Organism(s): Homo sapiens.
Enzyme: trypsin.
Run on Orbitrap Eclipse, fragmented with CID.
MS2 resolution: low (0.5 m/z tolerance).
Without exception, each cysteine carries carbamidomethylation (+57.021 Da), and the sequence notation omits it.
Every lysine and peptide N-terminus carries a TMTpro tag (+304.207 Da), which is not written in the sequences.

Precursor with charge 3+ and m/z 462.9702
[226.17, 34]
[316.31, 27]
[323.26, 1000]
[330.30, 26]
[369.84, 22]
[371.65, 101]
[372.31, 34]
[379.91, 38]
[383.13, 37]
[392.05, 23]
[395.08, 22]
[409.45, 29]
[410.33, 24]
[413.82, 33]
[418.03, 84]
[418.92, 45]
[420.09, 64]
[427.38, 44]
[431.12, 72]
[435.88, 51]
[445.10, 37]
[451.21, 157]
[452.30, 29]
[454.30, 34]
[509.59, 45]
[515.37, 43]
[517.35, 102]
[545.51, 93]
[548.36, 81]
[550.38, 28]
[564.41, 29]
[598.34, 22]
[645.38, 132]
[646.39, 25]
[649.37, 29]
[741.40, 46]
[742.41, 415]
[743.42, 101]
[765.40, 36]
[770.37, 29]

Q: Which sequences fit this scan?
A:
* VLPQPPK [95%]

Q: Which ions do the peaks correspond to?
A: 226.17 y1 2+ | 323.26 y3 2+ | 371.65 b4 2+ | 435.88 y5 2+ | 451.21 y1 | 452.30 y1 isotope | 517.35 b2 | 548.36 y2 | 645.38 y3 | 646.39 y3 isotope | 742.41 b4 | 743.42 b4 isotope

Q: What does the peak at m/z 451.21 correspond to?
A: The identity of the m/z 451.21 peak is y1: the last residue (K), charge 1+.

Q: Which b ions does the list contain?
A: b2 and b4.

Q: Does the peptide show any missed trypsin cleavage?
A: Missed sites: 0.